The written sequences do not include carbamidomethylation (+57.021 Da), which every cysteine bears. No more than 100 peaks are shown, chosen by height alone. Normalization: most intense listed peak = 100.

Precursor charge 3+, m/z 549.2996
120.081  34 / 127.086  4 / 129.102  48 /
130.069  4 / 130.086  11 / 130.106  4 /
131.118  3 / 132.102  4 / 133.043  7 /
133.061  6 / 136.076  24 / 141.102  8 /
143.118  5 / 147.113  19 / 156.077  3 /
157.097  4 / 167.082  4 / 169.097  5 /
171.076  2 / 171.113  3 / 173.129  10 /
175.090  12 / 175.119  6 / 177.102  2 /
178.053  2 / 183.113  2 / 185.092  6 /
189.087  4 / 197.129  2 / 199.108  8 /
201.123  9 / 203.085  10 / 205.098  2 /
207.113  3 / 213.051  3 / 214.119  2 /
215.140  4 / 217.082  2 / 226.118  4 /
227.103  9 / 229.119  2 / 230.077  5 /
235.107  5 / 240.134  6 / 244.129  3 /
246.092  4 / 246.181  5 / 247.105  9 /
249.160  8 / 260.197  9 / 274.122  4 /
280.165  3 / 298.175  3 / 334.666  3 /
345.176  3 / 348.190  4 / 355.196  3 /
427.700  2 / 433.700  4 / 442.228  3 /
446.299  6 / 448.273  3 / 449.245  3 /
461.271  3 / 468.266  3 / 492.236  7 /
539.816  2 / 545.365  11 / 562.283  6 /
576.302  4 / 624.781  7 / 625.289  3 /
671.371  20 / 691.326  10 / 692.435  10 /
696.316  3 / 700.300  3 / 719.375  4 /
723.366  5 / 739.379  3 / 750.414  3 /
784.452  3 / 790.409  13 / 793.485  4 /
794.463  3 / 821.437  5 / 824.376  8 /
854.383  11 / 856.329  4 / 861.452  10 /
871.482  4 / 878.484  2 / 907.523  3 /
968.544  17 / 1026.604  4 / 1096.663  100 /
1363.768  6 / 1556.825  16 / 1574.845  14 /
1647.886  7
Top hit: APEKSPENTFVTVVK (confidence 99%)
Precursor error: +2.8 ppm
Explained intensity: 30%
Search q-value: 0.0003
Residues whose order the peaks leave open: E3-E7
Peaks accounted for: 147.113 = y1, 246.181 = y2, 173.129 = y3(2+), 446.299 = y4, 545.365 = y5, 692.435 = y6, 793.485 = y7, 907.523 = y8, 1574.845 = y14, 169.097 = b2, 129.102 = y1-18, 130.086 = y1-17, 215.140 = y4-17(2+), 1556.825 = y14-18, 141.102 = a2, 345.176 = internal EKS, 348.190 = internal TFV, 355.196 = internal PEK, 442.228 = internal PEKS, 120.081 = Imm-F, 130.106 = y1-18 isotope

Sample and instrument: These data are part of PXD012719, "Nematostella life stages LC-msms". The analysed material came from Nematostella vectensis. Digestion was done with trypsin. For these measurements the instrument was Q Exactive. Fragment peaks have been charge-reduced to 1+ wherever their charge could be determined.